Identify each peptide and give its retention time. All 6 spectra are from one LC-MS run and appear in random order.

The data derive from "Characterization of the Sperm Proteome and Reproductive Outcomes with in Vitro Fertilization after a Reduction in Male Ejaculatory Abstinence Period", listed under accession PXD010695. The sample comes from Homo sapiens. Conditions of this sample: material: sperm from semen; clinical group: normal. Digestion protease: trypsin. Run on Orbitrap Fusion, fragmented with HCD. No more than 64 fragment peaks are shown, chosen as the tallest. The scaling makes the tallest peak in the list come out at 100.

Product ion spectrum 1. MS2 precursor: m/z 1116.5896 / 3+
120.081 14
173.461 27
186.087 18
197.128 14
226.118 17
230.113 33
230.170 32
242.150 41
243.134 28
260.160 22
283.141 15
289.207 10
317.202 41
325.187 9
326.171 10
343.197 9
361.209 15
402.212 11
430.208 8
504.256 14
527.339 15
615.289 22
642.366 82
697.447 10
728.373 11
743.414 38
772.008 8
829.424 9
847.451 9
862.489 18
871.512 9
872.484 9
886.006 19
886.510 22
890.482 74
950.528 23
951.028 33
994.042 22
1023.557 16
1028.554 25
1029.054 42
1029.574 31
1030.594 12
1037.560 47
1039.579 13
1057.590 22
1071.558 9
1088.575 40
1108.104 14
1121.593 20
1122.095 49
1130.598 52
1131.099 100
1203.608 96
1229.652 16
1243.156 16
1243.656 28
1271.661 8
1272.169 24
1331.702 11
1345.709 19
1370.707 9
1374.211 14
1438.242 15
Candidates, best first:
* (+229.16)-SPIDTFPTDPIK(+229.16)ESSWPQGFGQLTQL, 0.99
Matched peaks: imm F = 120.081 | int(QG) = 186.087 | int(PQ) = 226.118 | int(TQ) = 230.113 | intact tag = 230.170 | y(2)-H2O = 242.150 | y(2)-NH3 = 243.134 | y(2) = 260.160 | int(PQG) = 283.141 | a(1) = 289.207 | b(1) = 317.202 | int(PID) = 326.171 | y(3)-H2O = 343.197 | y(3) = 361.209 | int(PQGF) = 430.208 | b(3) = 527.339 | int(PQGFGQ) = 615.289 | b(4) = 642.366 | int(PIK(+229.16)E) = 697.447 | b(5) = 743.414 | a(6) = 862.489 | int(PIK(+229.16)ESS) = 871.512 | b(12) 2+ = 886.006 | b(12) 2+ isotope = 886.510 | b(6) = 890.482 | b(13) 2+ = 950.528 | b(13) 2+ isotope = 951.028 | b(14) 2+ = 994.042 | b(15)-H2O 2+ = 1028.554 | b(15)-NH3 2+ = 1029.054 | b(15) 2+ = 1037.560 | b(8) = 1088.575 | b(16)-H2O 2+ = 1121.593 | b(16)-NH3 2+ = 1122.095 | b(16) 2+ = 1130.598 | b(16) 2+ isotope = 1131.099 | b(9) = 1203.608 | y(20) 2+ = 1229.652 | b(18) 2+ = 1243.156 | b(18) 2+ isotope = 1243.656 | b(19) 2+ = 1271.661 | b(19) 2+ isotope = 1272.169
Eluted at 35.0 min

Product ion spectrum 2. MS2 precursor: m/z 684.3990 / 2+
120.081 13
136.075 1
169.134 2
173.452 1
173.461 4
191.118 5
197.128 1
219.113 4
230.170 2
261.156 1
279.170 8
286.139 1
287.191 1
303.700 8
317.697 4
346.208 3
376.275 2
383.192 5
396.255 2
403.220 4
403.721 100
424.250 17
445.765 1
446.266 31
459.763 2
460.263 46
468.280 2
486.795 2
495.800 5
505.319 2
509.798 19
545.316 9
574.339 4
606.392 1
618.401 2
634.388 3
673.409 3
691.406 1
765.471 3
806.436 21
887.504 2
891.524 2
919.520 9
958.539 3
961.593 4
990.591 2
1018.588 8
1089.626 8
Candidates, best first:
* (+229.16)-GHPLGDIVAFL, 0.99
Matched peaks: imm F = 120.081 | int(AF-CO) = 191.118 | int(AF) = 219.113 | intact tag = 230.170 | y(2) = 279.170 | int(LGD) = 286.139 | b(1) = 287.191 | b(5) 2+ = 346.208 | int(PLGD) = 383.192 | a(2) = 396.255 | b(6) 2+ = 403.721 | b(2) = 424.250 | b(7) 2+ = 460.263 | b(8) 2+ = 509.798 | b(9) 2+ = 545.316 | a(4) = 606.392 | b(4) = 634.388 | b(5) = 691.406 | b(6) = 806.436 | a(7) = 891.524 | b(7) = 919.520 | a(8) = 990.591 | b(8) = 1018.588 | b(9) = 1089.626
Eluted at 34.5 min

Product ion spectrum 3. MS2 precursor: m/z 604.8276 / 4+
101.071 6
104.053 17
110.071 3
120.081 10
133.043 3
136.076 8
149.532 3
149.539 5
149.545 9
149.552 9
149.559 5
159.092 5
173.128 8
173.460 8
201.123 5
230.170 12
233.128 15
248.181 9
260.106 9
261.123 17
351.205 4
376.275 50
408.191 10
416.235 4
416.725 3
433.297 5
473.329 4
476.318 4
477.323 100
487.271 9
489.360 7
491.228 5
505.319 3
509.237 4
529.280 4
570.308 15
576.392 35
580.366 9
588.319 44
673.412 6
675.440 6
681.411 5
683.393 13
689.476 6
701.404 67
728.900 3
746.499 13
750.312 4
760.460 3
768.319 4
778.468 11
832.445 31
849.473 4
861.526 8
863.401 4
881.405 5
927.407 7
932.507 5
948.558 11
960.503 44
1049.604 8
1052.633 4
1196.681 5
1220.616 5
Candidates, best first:
* (+229.16)-DAATIMQPYFTSN(+0.98)GLVTK(+229.16), 0.99
Matched peaks: imm Q = 101.071 | imm M = 104.053 | imm F = 120.081 | imm Y = 136.076 | int(VT-CO) = 173.128 | int(VT) = 201.123 | intact tag = 230.170 | int(PY-CO) = 233.128 | int(MQ) = 260.106 | int(PY) = 261.123 | y(1) = 376.275 | int(PYF) = 408.191 | b(2) = 416.235 | y(2) = 477.323 | b(3) = 487.271 | int(PYFT) = 509.237 | b(4)-H2O = 570.308 | y(3) = 576.392 | b(4) = 588.319 | a(5) = 673.412 | b(5)-H2O = 683.393 | y(4) = 689.476 | b(5) = 701.404 | y(11) 2+ = 728.900 | y(5) = 746.499 | b(6) = 832.445 | y(6) = 861.526 | a(7) = 932.507 | y(7) = 948.558 | b(7) = 960.503 | y(8) = 1049.604 | y(9) = 1196.681 | b(9) = 1220.616
Eluted at 32.0 min

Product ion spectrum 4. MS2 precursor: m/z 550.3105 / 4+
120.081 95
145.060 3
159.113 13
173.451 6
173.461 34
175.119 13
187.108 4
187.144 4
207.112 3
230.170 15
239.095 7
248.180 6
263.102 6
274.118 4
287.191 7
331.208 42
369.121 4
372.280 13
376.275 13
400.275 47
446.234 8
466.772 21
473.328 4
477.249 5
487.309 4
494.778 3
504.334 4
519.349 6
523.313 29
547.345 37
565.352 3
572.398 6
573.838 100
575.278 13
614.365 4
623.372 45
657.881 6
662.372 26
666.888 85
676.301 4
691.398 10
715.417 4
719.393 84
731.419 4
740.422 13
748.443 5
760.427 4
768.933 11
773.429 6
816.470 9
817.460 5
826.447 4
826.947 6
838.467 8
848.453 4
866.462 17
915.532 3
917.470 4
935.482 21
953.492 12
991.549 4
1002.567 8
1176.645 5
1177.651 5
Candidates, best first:
* (+229.16)-GIFN(+0.98)GFSVTLK(+229.16)EDGVR, 0.99
Matched peaks: imm F = 120.081 | int(SV-CO) = 159.113 | y(1) = 175.119 | int(SV) = 187.108 | intact tag = 230.170 | int(FN(+0.98)) = 263.102 | b(1) = 287.191 | y(3) = 331.208 | a(2) = 372.280 | b(2) = 400.275 | y(4) = 446.234 | y(6) 2+ = 466.772 | int(K(+229.16)E) = 487.309 | a(3) = 519.349 | y(7) 2+ = 523.313 | b(3) = 547.345 | int(TLK(+229.16)) = 572.398 | y(8) 2+ = 573.838 | y(5) = 575.278 | y(9)-H2O 2+ = 614.365 | y(9) 2+ = 623.372 | y(10)-H2O 2+ = 657.881 | b(4) = 662.372 | y(10) 2+ = 666.888 | a(5) = 691.398 | int(LK(+229.16)ED) = 715.417 | b(5) = 719.393 | y(11)-H2O 2+ = 731.419 | y(11) 2+ = 740.422 | y(12) 2+ = 768.933 | y(13) 2+ = 826.447 | y(13) 2+ isotope = 826.947 | a(6) = 838.467 | b(6)-H2O = 848.453 | b(6) = 866.462 | b(7)-H2O = 935.482 | b(7) = 953.492
Eluted at 31.7 min

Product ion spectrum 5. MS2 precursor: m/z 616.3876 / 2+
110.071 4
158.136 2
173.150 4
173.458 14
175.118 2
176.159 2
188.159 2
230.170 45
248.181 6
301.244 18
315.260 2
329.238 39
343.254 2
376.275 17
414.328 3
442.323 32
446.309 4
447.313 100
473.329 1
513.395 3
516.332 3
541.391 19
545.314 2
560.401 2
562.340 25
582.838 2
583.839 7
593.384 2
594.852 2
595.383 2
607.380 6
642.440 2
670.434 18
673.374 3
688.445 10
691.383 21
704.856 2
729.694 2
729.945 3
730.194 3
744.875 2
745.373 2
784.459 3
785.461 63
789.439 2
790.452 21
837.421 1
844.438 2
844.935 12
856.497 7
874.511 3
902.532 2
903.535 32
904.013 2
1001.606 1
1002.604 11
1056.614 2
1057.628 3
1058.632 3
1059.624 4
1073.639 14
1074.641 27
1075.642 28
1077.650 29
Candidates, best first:
* (+229.16)-VIVEDAK(+229.16), 0.99
Matched peaks: intact tag = 230.170 | a(1) = 301.244 | b(1) = 329.238 | y(1) = 376.275 | a(2) = 414.328 | b(2) = 442.323 | y(2) = 447.313 | a(3) = 513.395 | b(3) = 541.391 | y(3)-NH3 = 545.314 | y(3) = 562.340 | parent-H2O 2+ = 607.380 | a(4) = 642.440 | b(4) = 670.434 | y(4)-H2O = 673.374 | y(4) = 691.383 | b(5) = 785.461 | y(5) = 790.452 | b(6) = 856.497 | y(6) = 903.535
Eluted at 20.0 min

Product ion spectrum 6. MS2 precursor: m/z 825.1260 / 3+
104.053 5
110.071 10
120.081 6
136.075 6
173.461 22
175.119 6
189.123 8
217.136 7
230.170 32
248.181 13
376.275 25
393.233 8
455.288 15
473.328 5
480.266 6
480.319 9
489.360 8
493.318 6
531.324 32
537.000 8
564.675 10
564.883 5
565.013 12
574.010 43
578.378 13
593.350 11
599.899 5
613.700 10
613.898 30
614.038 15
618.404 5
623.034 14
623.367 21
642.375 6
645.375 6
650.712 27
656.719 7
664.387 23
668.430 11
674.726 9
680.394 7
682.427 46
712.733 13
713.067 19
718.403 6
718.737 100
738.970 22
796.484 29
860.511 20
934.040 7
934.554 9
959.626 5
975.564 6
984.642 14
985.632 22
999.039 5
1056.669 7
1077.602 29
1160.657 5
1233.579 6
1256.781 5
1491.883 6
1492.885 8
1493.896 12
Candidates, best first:
* (+229.16)-TIGTK(+229.16)PVAHIDQFTADMLG, 0.99
Matched peaks: imm M = 104.053 | imm H = 110.071 | imm F = 120.081 | y(2) = 189.123 | intact tag = 230.170 | a(3) = 473.328 | b(5) 2+ = 480.319 | b(7) 2+ = 578.378 | b(8) 2+ = 613.898 | b(9) 2+ = 682.427 | b(10) 2+ = 738.970 | b(11) 2+ = 796.484 | b(12) 2+ = 860.511 | b(13) 2+ = 934.040 | b(5) = 959.626 | b(14)-H2O 2+ = 975.564 | b(6) = 1056.669 | b(16) 2+ = 1077.602
Eluted at 29.6 min